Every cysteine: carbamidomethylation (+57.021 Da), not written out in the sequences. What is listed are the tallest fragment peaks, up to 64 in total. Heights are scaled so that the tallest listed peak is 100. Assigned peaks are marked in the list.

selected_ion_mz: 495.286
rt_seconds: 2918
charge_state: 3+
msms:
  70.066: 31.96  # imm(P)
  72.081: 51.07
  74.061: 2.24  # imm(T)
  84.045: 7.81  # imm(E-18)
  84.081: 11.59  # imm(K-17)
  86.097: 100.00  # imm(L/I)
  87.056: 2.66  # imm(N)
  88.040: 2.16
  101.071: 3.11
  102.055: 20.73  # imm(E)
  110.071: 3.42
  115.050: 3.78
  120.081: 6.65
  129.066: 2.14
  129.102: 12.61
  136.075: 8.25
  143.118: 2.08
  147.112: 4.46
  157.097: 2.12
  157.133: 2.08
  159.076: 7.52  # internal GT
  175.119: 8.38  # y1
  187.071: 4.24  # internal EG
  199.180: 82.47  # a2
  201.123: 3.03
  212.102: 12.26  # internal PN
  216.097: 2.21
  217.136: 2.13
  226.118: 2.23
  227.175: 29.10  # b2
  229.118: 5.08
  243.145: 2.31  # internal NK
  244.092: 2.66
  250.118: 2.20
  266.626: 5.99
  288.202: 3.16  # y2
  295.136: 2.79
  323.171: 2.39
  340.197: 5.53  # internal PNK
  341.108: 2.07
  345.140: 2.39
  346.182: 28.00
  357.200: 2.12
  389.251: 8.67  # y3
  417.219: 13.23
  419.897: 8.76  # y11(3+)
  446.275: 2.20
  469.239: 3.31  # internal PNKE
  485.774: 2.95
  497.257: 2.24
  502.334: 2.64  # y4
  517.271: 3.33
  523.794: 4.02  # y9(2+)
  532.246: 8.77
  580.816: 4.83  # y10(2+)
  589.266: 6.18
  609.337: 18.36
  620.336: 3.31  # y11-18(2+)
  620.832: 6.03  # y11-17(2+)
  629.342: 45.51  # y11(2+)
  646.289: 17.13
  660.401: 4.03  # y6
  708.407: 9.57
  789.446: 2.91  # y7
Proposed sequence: IIPNKEEGTLTIR - 0.99
Mods: none
Theoretical neutral mass: 1482.8406 Da
Explained intensity: 63%
Bonds covered: 9 of 12
Source protein: Hsp90-like protein (CNAG_06150, J9VVA4)
Protein positions: 66-78
Organism: Cryptococcus neoformans
Probable second peptide in the scan: KFIGYVEGGDAGNR [z=3] - y3 346.18, y4 417.22, b4 446.28, y5 532.25, y6 589.27, b5 609.34, y7 646.29, b6 708.41

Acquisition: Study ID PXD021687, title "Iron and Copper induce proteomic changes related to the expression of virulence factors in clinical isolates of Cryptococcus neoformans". Taxonomy: Cryptococcus neoformans VNI. Sample conditions: strain: clinical isolate 2807 (VNI); material: cytoplasmic protein extract of yeast cells; medium: minimal medium. The proteins were cleaved with trypsin. Data acquired on Q Exactive HF.